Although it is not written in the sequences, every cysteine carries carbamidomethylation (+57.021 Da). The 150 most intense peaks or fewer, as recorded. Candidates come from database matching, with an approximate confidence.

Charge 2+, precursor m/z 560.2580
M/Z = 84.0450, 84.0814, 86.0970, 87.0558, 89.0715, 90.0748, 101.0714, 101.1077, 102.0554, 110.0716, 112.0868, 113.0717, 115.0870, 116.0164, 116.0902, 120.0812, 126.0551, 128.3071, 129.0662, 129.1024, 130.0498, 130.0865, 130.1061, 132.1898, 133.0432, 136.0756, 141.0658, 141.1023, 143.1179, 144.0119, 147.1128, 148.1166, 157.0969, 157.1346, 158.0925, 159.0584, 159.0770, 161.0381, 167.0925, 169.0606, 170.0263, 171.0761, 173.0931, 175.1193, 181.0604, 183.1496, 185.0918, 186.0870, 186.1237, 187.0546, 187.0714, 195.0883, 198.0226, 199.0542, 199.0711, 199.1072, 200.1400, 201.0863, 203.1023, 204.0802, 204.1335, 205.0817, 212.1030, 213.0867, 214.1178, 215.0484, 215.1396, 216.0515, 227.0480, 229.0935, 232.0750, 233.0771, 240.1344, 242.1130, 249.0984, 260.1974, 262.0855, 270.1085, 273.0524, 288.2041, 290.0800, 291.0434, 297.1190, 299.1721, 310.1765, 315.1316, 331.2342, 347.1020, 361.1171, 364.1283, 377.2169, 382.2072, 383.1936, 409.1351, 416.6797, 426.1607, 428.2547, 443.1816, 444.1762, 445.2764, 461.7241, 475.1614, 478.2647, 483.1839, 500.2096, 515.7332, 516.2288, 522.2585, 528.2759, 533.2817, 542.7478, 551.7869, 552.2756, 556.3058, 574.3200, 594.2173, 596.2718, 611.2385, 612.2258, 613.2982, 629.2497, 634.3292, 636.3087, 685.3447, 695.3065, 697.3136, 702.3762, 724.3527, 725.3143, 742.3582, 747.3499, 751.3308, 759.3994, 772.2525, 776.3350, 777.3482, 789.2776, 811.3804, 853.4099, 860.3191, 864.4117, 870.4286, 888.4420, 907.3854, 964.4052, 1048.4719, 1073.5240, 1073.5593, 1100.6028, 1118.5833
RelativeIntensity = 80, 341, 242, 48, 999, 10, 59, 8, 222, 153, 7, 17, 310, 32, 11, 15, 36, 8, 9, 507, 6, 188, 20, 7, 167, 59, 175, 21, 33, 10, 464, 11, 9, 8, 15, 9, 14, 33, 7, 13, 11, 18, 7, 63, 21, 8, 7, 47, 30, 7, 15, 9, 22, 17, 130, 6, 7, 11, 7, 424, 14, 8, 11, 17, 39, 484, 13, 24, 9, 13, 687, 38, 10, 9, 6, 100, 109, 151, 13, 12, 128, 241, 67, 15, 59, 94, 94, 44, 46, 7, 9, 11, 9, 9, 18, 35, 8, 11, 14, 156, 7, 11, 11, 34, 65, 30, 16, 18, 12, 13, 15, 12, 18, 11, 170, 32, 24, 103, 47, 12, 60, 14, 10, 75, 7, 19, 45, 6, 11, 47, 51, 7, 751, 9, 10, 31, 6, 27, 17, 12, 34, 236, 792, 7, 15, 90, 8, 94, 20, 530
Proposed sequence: ACEGQENAIK (confidence 99%)
Chemical formula: C44H74N14O18S; Calculated monoisotopic mass: 1118.5026 Da; Precursor error: -1.0 ppm; Bonds covered: 9 of 9; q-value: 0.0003; Protein: Neuroendocrine convertase 1 (Pcsk1, P63239); Position in protein: 493-502; Residues whose order the peaks leave open: none
Fragment assignments: 84.0450 = E-H2O immonium; 84.0814 = K-NH3 immonium; 86.0970 = L/I immonium; 87.0558 = N immonium; 101.0714 = Q immonium; 101.1077 = K immonium; 102.0554 = E immonium; 129.1024 = y(1)-H2O; 130.0865 = y(1)-NH3; 130.1061 = y(1)-H2O isotope; 133.0432 = C(cam) immonium; 147.1128 = y(1); 148.1166 = y(1) isotope; 158.0925 = int. GQ-CO; 159.0770 = int. EG-CO; 169.0606 = int. EG-H2O; 186.0870 = int. GQ; 187.0714 = int. EG; 204.0802 = a(2); 205.0817 = a(2) isotope; 232.0750 = b(2); 233.0771 = b(2) isotope; 260.1974 = y(2); 262.0855 = int. CE-CO; 290.0800 = int. CE; 297.1190 = int. EGQ-H2O; 299.1721 = int. NAI; 315.1316 = int. EGQ; 331.2342 = y(3); 347.1020 = int. CEG; 361.1171 = b(3); 428.2547 = y(4)-NH3; 445.2764 = y(4); 475.1614 = int. CEGQ; 515.7332 = y(9)-H2O^2+; 556.3058 = y(5)-H2O; 574.3200 = y(5); 685.3447 = y(6)-NH3; 702.3762 = y(6); 759.3994 = y(7); 772.2525 = b(7)-NH3; 789.2776 = b(7); 860.3191 = b(8); 870.4286 = y(8)-H2O; 888.4420 = y(8); 1048.4719 = y(9)

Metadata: The sample material stems from Mus musculus. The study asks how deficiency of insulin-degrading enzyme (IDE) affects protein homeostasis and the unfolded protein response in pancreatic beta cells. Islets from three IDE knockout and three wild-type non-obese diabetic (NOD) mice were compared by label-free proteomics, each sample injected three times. Sample details: strain: NOD; material: pancreatic islets. The digest was prepared with trypsin. Instrument | timsTOF. Peaks come from MaxQuant's processed lists, in which most multiply charged fragments are given as 1+.